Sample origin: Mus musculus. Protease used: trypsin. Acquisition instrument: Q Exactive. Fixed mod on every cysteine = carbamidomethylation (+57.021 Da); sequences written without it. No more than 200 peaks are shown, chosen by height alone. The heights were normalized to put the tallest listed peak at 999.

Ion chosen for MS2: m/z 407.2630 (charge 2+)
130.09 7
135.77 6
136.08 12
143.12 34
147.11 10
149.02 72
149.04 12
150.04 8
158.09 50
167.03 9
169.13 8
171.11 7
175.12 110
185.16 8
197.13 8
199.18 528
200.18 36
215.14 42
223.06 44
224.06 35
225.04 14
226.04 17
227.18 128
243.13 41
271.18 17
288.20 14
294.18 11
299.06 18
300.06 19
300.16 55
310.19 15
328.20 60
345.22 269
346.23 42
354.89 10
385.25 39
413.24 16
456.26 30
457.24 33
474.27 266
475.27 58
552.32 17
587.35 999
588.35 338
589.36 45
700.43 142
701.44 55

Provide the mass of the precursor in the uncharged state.
(m/z − 1.00728) × 2 = 812.511 Da.

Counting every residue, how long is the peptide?
Number of residues: 7.

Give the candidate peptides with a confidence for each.
LIIEGIR
Estimated confidence: 99%

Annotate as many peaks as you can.
143.12: int GI-CO; 158.09: y1-NH3; 171.11: int GI; 175.12: y1; 199.18: a2; 200.18: a2 isotope; 215.14: int IE-CO; 227.18: b2; 243.13: int IE; 271.18: y2-NH3; 288.20: y2; 294.18: y5 2+; 300.16: int IEG; 328.20: y3-NH3; 345.22: y3; 346.23: y3 isotope; 413.24: int IIEG; 456.26: y4-H2O; 457.24: y4-NH3; 474.27: y4; 475.27: y4 isotope; 587.35: y5; 588.35: y5 isotope; 589.36: y5 2nd isotope; 700.43: y6; 701.44: y6 isotope

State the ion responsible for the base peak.
At m/z 587.35 the ion is y5, which denotes the last 5 residues (IEGIR), charge 1+.

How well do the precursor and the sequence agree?
m/z calculated: 407.2633. Resulting error: -0.7 ppm.

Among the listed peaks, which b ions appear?
b2.

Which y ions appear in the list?
y1, y2, y3, y4, y5 and y6.